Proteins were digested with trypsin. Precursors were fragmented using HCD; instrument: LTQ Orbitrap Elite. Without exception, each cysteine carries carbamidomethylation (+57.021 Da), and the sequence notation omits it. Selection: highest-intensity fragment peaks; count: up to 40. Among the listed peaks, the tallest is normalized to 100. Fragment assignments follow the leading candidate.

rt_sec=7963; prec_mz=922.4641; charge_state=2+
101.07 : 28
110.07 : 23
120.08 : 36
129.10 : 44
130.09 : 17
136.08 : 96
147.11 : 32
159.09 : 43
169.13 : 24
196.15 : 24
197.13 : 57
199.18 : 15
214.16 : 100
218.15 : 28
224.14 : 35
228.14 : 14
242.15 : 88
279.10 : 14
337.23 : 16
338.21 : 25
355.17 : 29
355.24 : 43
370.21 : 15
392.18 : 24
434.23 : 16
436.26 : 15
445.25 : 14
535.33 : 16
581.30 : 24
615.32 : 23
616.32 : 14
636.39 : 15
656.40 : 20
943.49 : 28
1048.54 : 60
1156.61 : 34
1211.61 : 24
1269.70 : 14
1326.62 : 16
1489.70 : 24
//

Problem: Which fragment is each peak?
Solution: 214.16 [a2], 136.08 [imm. Y], 242.15 [b2], 1048.54 [y9], 129.10 [y1-H2O], 355.24 [b3], 120.08 [imm. F], 224.14 [b2-H2O], 147.11 [y1], 355.17 [int. PEQ], 218.15 [y2], 101.07 [a1], 338.21 [b3-NH3], 581.30 [y5], 1211.61 [y10], 392.18 [int. IYD], 1489.70 [y12], 615.32 [b5-H2O], 130.09 [y1-NH3], 337.23 [b3-H2O], 434.23 [y4], 1326.62 [y11], 279.10 [int. YD]

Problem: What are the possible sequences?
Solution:
* QLIYDYPEQLFTDAK | 99%

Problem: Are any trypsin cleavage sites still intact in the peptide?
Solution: Missed cleavages: none.

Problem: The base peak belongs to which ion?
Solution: The signal at m/z 214.16 corresponds to a2, namely the first 2 residues (QL), charge 1+, minus CO.